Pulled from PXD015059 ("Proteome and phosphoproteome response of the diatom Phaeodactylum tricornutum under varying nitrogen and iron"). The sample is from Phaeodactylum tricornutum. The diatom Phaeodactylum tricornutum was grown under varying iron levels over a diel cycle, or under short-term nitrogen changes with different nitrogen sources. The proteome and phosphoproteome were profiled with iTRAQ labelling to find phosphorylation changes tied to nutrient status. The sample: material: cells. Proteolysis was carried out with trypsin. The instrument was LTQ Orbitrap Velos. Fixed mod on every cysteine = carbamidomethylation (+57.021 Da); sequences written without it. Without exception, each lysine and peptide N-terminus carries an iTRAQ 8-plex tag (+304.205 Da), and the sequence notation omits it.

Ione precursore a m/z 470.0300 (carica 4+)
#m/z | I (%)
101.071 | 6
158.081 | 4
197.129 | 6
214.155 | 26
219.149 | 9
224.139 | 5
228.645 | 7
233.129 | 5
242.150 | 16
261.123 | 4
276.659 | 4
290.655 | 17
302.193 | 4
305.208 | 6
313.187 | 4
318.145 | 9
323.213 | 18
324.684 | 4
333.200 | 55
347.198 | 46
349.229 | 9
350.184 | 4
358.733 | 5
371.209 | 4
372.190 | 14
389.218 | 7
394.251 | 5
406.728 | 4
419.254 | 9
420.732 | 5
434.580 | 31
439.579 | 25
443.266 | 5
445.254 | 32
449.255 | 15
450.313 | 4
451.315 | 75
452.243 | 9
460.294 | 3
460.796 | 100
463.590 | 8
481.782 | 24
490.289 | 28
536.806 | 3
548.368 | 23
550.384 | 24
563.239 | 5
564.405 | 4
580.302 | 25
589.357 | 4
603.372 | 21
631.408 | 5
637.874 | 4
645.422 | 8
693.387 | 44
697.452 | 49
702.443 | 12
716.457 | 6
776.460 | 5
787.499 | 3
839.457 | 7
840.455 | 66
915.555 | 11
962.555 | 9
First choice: NAIIAQPYGPPK
Chance of being right: 99%
Modifications: only the fixed ones
Elemental formula: C73[13C]14H141N21[15N]2O22
Mass error: -6.5 ppm
Intensity explained: 27%
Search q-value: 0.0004
Observed mass: 1876.091 Da
Stretches of unproven order: P7-Y8
Peak identities:
101.071	Imm-Q
313.187	int. IAQ
318.145	int. PYG
323.213	y(3)²⁺
419.254	b(1)
451.315	y(1)
481.782	y(6)²⁺
490.289	b(2)
548.368	y(2)
603.372	b(3)
637.874	y(9)²⁺
645.422	y(3)
702.443	y(4)
716.457	b(4)
787.499	b(5)
915.555	b(6)
962.555	y(6)